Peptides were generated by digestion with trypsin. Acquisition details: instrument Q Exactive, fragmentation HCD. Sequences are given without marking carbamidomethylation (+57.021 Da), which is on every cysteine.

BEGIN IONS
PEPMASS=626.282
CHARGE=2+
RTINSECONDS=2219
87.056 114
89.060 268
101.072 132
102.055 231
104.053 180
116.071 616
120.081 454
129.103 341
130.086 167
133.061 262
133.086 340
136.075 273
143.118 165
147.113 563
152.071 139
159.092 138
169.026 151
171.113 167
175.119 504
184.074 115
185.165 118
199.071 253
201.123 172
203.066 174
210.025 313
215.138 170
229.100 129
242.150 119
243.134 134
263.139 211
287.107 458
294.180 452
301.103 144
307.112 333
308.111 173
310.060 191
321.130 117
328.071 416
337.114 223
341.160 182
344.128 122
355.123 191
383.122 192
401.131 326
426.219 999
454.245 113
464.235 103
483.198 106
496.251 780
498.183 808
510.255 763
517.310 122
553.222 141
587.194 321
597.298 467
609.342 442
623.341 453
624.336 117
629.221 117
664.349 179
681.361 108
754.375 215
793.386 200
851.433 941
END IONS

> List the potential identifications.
{"(-17.03)-QSSDPMLSEFK": "99%"}

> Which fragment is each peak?
101.072: immonium Q, 102.055: immonium E, 104.053: immonium M, 120.081: immonium F, 129.103: y1-H2O, 130.086: y1-NH3, 147.113: y1, 199.071: b2, 294.180: y2, 344.128: DPM internal, 383.122: b4-H2O, 401.131: b4, 426.219: y7²⁺, 498.183: b5, 510.255: y4, 623.341: y5, 629.221: b6, 754.375: y6, 851.433: y7

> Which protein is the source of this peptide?
Rho guanine nucleotide exchange factor 1 (ARHGEF1, Q92888), residues 629 to 639.

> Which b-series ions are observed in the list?
b2, b4, b5 and b6.